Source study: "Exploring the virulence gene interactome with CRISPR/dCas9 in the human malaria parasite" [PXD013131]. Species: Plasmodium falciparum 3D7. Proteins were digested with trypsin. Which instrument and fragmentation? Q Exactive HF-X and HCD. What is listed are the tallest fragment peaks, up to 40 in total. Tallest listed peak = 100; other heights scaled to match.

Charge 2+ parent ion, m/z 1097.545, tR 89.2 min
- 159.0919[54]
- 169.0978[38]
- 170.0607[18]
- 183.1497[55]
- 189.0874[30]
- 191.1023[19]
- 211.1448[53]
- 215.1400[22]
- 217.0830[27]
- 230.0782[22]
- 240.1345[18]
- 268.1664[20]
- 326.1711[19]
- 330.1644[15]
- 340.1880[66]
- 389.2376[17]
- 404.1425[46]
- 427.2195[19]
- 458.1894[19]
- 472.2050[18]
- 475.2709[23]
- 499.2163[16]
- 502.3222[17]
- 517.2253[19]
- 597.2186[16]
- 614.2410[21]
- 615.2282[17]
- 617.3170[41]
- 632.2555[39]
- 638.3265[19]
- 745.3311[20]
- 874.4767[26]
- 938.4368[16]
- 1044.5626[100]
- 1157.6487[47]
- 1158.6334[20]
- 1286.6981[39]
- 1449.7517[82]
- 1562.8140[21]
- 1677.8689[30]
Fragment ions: 230.0782 [int. ND] | 389.2376 [y3+] | 404.1425 [b4+] | 458.1894 [int. NDLD] | 499.2163 [b5-H2O+] | 502.3222 [y4+] | 517.2253 [b5+] | 614.2410 [b6-H2O+] | 615.2282 [b6-NH3+] | 632.2555 [b6+] | 745.3311 [b7+] | 1044.5626 [y9+] | 1157.6487 [y10+] | 1286.6981 [y11+] | 1449.7517 [y12+] | 1562.8140 [y13+] | 1677.8689 [y14+]
Best hit: SSNDLDIYEIGLNEELLEK
Estimated confidence: 0.99
Other contenders: none found
Modifications: none
Chemical formula: C95H152N22O37
Theoretical neutral mass: 2193.0689 Da
Backbone bonds with an ion: 9 of 18
Protein's organism: Plasmodium falciparum